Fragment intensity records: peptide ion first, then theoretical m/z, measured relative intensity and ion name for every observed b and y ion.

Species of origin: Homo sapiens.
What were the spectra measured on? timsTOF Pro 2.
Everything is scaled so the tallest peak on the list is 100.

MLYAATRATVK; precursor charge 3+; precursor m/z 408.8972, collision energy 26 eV
245.132	39	b2
347.229	16	y3
373.730	46	y7^2
409.248	85	y8^2
418.266	39	y4
490.780	100	y9^2
547.322	42	y10^2
574.367	31	y5
675.415	26	y6
746.452	61	y7
817.489	32	y8
980.552	88	y9

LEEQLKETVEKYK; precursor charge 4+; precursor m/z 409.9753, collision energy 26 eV
310.176	7	y2
372.177	49	b3
438.271	67	y3
486.256	65	b8^2
512.787	45	y8^2
567.314	100	y4
569.329	95	y9^2
633.359	59	y10^2
664.359	35	b11^2
666.382	73	y5
697.880	68	y11^2
767.430	23	y6
870.457	40	b7
896.472	20	y7
971.504	39	b8
1024.567	20	y8

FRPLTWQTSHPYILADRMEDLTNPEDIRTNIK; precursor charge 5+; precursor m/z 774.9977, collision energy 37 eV
372.740	100	y6^2
430.253	73	y7^2
514.314	35	b4
559.293	36	b9^2
615.361	45	b5
627.823	89	b10^2
744.473	28	y6
801.441	31	b6
929.499	41	b7
988.542	38	y8
1085.595	37	y9
1117.579	23	b9
1254.638	25	b10

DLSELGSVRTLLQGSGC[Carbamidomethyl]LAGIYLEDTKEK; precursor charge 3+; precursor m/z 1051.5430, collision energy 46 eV
404.250	54	y3
513.261	50	y8^2
598.314	5	y10^2
615.298	41	b6
620.325	44	y5
633.832	100	y11^2
735.402	50	b14^2
749.368	34	y6
770.390	29	y13^2
798.901	45	y14^2
862.452	36	y7
887.444	37	b17^2
934.957	32	y17^2
943.986	47	b18^2
957.500	22	b9
979.504	52	b19^2
991.499	6	y18^2
1008.015	54	b20^2
1025.515	32	y8
1058.548	34	b10
1064.557	22	b21^2
1146.089	71	b22^2
1171.632	15	b11
1195.620	24	y10
1266.658	23	y11
1267.152	49	b24^2
1269.665	25	y23^2
1284.716	32	b12
1354.718	37	y25^2
1379.742	21	y12
1412.774	20	b13
1462.755	34	y27^2
1539.772	20	y13

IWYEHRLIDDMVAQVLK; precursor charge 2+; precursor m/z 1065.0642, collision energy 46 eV
487.324	49	y4
558.361	46	y5
729.336	100	b5
788.470	80	y7
885.437	64	b6
903.497	45	y8
1018.524	88	y9
1111.605	47	b8
1226.632	42	b9
1244.692	7	y11

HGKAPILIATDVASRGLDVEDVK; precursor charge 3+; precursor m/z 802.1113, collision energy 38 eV
246.181	57	y2
323.183	30	b3
394.220	61	b4
415.766	85	b8^2
451.285	47	b9^2
559.296	27	y10^2
589.319	64	y5
644.349	94	y12^2
704.346	39	y6
787.905	73	y15^2
830.525	37	b8
844.447	39	y16^2
850.994	50	b17^2
874.452	50	y8
900.989	27	y17^2
901.562	33	b9
908.507	100	b18^2
1002.609	5	b10
1006.057	30	y19^2
1022.563	54	b20^2
1030.553	32	y9
1041.576	61	y20^2
1080.076	38	b21^2
1105.623	70	y21^2
1117.585	35	y10
1117.636	32	b11
1129.611	39	b22^2
1134.134	50	y22^2
1188.622	17	y11

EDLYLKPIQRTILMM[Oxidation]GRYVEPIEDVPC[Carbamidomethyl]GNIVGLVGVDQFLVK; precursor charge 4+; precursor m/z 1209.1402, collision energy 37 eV
246.181	76	y2
506.334	42	y4
749.419	47	y6
750.943	100	y14^2
848.488	58	y7
905.509	33	y8
907.995	69	y17^2
1004.578	65	y9
1174.683	22	y11
1273.751	17	y12

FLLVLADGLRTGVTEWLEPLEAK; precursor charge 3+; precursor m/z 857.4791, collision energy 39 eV
261.160	95	b2
347.193	90	y3
374.244	48	b3
473.312	60	b4
557.329	55	y5
586.396	100	b5
657.433	40	b6
678.406	82	b13^2
686.361	75	y12^2
686.372	95	y6
772.460	49	b7
799.456	94	y7
871.478	90	y15^2
886.491	36	b16^2
942.566	53	b9
943.033	40	b17^2
957.502	51	y17^2
985.535	48	y8
993.021	78	y18^2
1049.563	62	y19^2
1098.667	56	b10
1099.097	36	y20^2
1112.622	88	b20^2
1155.639	99	y21^2
1212.181	73	y22^2
1215.626	70	y10
1256.736	15	b12
1355.805	12	b13
1585.895	31	b15